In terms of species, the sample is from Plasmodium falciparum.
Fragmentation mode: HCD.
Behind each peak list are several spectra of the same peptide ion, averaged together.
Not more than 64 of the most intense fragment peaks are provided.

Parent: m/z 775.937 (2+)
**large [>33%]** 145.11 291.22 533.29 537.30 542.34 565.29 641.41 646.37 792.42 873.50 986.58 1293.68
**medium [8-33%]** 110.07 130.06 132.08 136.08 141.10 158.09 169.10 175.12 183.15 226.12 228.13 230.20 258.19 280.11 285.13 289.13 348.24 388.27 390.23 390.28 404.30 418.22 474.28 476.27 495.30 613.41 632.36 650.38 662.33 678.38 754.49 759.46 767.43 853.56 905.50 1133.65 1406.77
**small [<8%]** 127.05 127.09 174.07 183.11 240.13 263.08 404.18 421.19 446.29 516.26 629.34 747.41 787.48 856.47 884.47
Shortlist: {"[iTRAQ4plex]-IC[Carbamidomethyl]FINILGGIMR": "99%"}
Mods: an iTRAQ 4-plex tag on the N-terminus and carbamidomethylation on C2 | Elemental formula: C67[13C]3H119N18[15N]O16S2 | Calculated monoisotopic mass: 1549.8595 Da | Backbone bonds with an ion: 9 of 11
Peak assignments:
ion	m/z
y8	873.50
b3	565.29
y6	646.37
y5	533.29
b5	792.42
y9	986.58
y11	1293.68
a3	537.30
tag ion	145.11
b2	418.22
b4	678.38
y10	1133.65
b6	905.50
y7	759.46
b1	258.19
y1	175.12
a4	650.38
a1	230.20
int IN	228.13
y4	476.27
a2	390.23
y1-NH3	158.09
y2-NH3	289.13
prec-NH3++	767.43
y6-NH3	629.34
int C[Carbamidomethyl]FI	421.19
y5-NH3	516.26
y8-NH3	856.47